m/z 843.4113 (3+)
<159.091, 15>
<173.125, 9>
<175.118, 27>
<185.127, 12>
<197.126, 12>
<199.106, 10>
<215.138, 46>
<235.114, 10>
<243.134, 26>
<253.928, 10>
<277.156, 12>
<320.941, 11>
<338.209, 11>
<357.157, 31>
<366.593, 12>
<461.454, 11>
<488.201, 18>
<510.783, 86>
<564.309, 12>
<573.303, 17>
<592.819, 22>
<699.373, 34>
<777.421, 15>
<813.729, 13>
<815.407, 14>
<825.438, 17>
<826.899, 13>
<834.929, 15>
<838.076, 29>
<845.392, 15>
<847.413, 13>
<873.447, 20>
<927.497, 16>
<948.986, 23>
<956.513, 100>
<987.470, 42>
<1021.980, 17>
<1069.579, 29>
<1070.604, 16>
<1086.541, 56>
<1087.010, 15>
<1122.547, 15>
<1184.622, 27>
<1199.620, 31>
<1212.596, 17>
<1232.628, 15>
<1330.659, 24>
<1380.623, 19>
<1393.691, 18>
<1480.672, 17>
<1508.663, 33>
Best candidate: WC[Carbamidomethyl]ERPEWIHVDSRPFASLSR
Estimated confidence: 60%
Neutral mass: 2527.212 Da
Annotation:
imm. W: 159.091
y1: 175.118
y9++: 510.783
y7: 777.421
y16++: 948.986
a11: 1480.672
b11: 1508.663
Further peaks fit a co-eluting peptide: MPQMIVNWQQQQR [z=2] - b3 357.157, b4 488.201, y7 987.470, y8 1086.541, y9 1199.620, y10 1330.659

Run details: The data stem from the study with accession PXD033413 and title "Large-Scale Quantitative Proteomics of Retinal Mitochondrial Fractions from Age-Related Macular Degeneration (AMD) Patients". The sample was prepared from Homo sapiens. Experimental condition: material: retinal pigment epithelium, organelle-enriched fraction; clinical group: early AMD (Minnesota Grading System stage 2). Enzymatic digestion was performed using trypsin. The mass spectrometer used for acquisition was Orbitrap Fusion Lumos.